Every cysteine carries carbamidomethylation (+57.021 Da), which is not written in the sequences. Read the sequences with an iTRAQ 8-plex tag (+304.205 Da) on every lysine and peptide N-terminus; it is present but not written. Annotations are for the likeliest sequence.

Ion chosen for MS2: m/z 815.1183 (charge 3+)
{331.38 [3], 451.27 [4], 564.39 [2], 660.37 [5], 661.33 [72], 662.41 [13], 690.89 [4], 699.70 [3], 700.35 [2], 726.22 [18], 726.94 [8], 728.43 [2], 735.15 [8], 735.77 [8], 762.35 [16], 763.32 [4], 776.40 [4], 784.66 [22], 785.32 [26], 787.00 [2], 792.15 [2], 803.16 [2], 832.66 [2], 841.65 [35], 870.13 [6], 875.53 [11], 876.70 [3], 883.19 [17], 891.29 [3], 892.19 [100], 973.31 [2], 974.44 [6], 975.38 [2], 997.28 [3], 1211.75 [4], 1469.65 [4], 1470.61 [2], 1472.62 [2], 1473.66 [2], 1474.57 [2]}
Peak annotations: y3++ at 331.38, y1+ at 451.27, y2+ at 564.39, y3+ at 661.33, y3+ isotope at 662.41, b9-H2O++ at 690.89, b9++ at 699.70, b10-H2O++ at 726.22, b10++ or y11++ at 735.77, y4+ at 762.35, y4+ isotope at 763.32, b11++ at 784.66, b12++ at 841.65, y5+ at 875.53, y5+ isotope at 876.70, b13-H2O++ at 883.19, b13++ at 892.19, b5+ at 973.31, y6+ at 974.44, y6+ isotope at 975.38, b10+ at 1469.65, b10+ isotope at 1470.61
ID: YETDCPLNTAVITPLK
Reliability: 90%
Modifications: only the fixed ones | Mass error: +1.7 ppm | Matched intensity: 81% | Bond coverage: 8 of 15 | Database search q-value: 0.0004 | Protein match: Eukaryotic translation initiation factor 3 subunit I (TIF34, P40217) | Protein's organism: Saccharomyces cerevisiae | Observed mass: 2442.333 Da | Residues the ladder does not order: Y1-C5, P6-T9

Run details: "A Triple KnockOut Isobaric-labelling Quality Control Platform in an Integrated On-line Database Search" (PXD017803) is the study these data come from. The sample comes from Saccharomyces cerevisiae. Proteolysis: trypsin. Fragmentation | CID. The fragment scans are low resolution (about ±0.5 m/z).